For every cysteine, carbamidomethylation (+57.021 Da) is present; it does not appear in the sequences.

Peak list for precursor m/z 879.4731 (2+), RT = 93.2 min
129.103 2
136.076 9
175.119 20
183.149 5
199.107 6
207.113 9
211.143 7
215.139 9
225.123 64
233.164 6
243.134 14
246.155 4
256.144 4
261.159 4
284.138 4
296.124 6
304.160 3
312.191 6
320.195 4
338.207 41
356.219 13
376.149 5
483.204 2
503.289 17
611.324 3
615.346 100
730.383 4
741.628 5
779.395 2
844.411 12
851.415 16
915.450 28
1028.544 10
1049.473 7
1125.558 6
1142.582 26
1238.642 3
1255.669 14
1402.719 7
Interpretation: [+42.0106]-VTLFLNLANDPTIER - 85%; another sequence or form - 15%
PTMs: acetylation on the N-terminus; Formula: C79H128N20O25; Residues the ladder does not order: V1-T2, P11-I13
Labelled peaks: y1 = 175.12 | int(PT) = 199.11 | a2 = 215.14 | b2-H2O = 225.12 | int(LF-CO) = 233.16 | b2 = 243.13 | int(LF) = 261.16 | y2 = 304.16 | int(PTI) = 312.19 | b3-H2O = 338.21 | b3 = 356.22 | b4 = 503.29 | y5 = 615.35 | y6 = 730.38 | y7 = 844.41 | y8 = 915.45 | y9 = 1028.54 | y10-NH3 = 1125.56 | y10 = 1142.58 | y11-NH3 = 1238.64 | y11 = 1255.67 | y12 = 1402.72

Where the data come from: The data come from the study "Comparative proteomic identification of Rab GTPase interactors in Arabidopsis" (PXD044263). The sample material stems from Arabidopsis thaliana. Conditions of this sample: strain: Col-0; material: roots; treatment: naphthyl acetic acid; dose: 5 µM; time: 3 days after treatment (17 days growth); medium: 0.3x Murashige and Skoog, 1% sucrose, liquid; extract: anti-GFP co-immunoprecipitation of crosslinked microsomes. The protein sample was treated with trypsin for digestion. The data come from Q Exactive.